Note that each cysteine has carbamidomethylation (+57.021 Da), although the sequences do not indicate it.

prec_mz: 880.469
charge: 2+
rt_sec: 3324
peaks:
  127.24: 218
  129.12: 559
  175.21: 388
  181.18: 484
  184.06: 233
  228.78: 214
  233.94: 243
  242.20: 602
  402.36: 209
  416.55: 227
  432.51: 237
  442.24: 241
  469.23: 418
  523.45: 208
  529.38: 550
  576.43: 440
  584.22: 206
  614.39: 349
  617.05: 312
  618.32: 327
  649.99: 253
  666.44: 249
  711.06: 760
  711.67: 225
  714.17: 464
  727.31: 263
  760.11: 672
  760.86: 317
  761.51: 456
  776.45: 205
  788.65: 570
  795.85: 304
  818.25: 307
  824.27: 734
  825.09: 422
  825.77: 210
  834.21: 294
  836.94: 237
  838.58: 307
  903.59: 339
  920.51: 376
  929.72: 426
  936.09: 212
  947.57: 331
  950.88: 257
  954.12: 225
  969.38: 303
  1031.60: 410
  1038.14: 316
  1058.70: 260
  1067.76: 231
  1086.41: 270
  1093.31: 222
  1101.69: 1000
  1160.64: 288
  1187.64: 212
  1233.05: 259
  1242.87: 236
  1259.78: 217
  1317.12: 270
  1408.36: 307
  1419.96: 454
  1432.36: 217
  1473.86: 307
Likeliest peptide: IKVCIDKDSGDVAALR (99%)
Modified residues: only the fixed ones | Elemental formula: C74H130N22O25S | Share of listed intensity explained: 22% | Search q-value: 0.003 | Stretches of unproven order: V3-C4, S9-D11, V12-L15
Peak identities:
175.21,y1
242.20,b2
529.38,y5
614.39,b5
760.11,y14++
788.65,y8
824.27,y15++
903.59,y9
1031.60,y10
1259.78,y12

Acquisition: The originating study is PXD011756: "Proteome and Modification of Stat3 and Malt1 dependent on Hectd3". Species of origin: Homo sapiens. Sample conditions: strain: HEK293T; material: cells; treatment: Xpress-Hectd3 co-transfection; bait: Flag-Stat3 with HA-ubiquitin; extract: anti-Flag immunoprecipitation. Proteins were cut into peptides with trypsin. Spectra were acquired by HCD fragmentation; the instrument was LTQ FT. The fragment scans are low resolution (about ±0.5 m/z).